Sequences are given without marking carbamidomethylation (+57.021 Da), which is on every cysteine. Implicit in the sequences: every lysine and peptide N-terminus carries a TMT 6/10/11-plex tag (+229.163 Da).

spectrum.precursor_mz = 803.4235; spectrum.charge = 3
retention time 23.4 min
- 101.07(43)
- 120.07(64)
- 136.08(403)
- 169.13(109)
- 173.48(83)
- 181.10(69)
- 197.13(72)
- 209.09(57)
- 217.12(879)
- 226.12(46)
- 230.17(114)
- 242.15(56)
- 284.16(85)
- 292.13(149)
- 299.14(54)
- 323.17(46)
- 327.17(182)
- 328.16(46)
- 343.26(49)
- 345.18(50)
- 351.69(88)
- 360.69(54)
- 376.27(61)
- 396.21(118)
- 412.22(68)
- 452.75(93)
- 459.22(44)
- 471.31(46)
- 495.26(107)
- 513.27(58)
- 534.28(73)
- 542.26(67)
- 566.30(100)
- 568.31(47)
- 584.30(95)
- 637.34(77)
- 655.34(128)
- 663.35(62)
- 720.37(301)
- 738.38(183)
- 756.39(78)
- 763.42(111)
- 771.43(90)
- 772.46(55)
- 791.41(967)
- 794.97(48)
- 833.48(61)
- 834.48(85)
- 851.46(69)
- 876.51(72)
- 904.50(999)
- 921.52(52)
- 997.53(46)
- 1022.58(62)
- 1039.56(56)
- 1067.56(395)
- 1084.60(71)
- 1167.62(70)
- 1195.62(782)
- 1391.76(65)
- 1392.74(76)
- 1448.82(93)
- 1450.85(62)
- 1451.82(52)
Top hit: GTSSTGALYQPVSGATAATIQPT (90%)
PTMs: only the fixed ones
Calculated monoisotopic mass: 2407.2434 Da
Mass error: +2.2 ppm
Explained intensity: 67%
Cleavages seen: 9 of 22
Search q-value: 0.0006
Precursor neutral mass: 2407.249 Da
Peptide ends: one end was not made by the enzyme
Ion assignments:
Imm-Q	101.07
y1	120.07
Imm-Y	136.08
internal PV-CO	169.13
internal PV	197.13
y2	217.12
internal QP	226.12
tag ion	230.17
internal IQ	242.15
internal PVS	284.16
internal YQ	292.13
y3-H2O	327.17
y3	345.18
internal QPVS	412.22
internal PVSGAT	513.27
b5	663.35
b6	720.37
a7	763.42
b7	791.41
b8	904.50
b9	1067.56
a10	1167.62
b10	1195.62

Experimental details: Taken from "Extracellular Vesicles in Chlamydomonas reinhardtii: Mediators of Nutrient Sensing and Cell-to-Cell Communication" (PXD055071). Sample species: Chlamydomonas reinhardtii. The sample: material: extracellular vesicles from culture medium. The sample was digested using trypsin. The instrument was Orbitrap Fusion, and the fragmentation method was HCD.